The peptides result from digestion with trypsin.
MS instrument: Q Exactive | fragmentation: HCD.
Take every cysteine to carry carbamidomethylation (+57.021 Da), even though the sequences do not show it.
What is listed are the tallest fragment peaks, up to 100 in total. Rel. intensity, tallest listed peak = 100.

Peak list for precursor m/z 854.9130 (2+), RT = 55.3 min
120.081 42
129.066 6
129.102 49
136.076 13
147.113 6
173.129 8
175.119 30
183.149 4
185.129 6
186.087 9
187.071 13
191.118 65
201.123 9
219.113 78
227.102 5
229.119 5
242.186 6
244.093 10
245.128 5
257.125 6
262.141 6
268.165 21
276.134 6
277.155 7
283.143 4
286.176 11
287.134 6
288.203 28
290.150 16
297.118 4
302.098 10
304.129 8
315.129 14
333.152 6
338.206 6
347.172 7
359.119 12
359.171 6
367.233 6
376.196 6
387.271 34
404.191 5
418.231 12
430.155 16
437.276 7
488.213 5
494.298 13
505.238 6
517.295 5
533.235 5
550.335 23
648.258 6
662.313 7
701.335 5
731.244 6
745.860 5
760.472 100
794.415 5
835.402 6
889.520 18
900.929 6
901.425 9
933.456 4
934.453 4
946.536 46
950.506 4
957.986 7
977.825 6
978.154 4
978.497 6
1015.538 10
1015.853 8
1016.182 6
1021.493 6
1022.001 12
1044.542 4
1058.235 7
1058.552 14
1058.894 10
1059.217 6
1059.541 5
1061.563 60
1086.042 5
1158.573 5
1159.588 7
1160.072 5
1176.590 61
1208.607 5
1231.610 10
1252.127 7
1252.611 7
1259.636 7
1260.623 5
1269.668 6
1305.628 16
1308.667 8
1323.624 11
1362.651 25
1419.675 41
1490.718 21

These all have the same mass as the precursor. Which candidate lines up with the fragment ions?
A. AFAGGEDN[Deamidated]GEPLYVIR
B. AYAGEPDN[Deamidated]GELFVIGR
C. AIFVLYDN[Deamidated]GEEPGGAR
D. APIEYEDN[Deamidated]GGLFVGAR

A
Match counts for b and y ions: 20 for A, 1 for B, 2 for C and 1 for D.

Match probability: 99%
Annotation: 120.081 is immonium F, 129.066 is internal AG, 136.076 is immonium Y, 175.119 is y1+, 186.087 is internal AGG, 187.071 is internal GE, 191.118 is a2+, 219.113 is b2+, 227.102 is internal EP, 244.093 is internal GGE, 276.134 is internal FAG, 277.155 is internal LY, 288.203 is y2+, 290.150 is b3+, 302.098 is internal GED, 315.129 is internal AGGE, 347.172 is b4+, 359.119 is internal GGED, 376.196 is a5+, 387.271 is y3+, 404.191 is b5+, 505.238 is a6+, 533.235 is b6+, 550.335 is y4+, 648.258 is b7+, 701.335 is y13-H2O++, 745.860 is y14++, 760.472 is y6+, 889.520 is y7+, 946.536 is y8+, 1044.542 is y9-NH3+, 1061.563 is y9+, 1158.573 is y10-H2O+, 1176.590 is y10+, 1305.628 is y11+, 1362.651 is y12+, 1419.675 is y13+, 1490.718 is y14+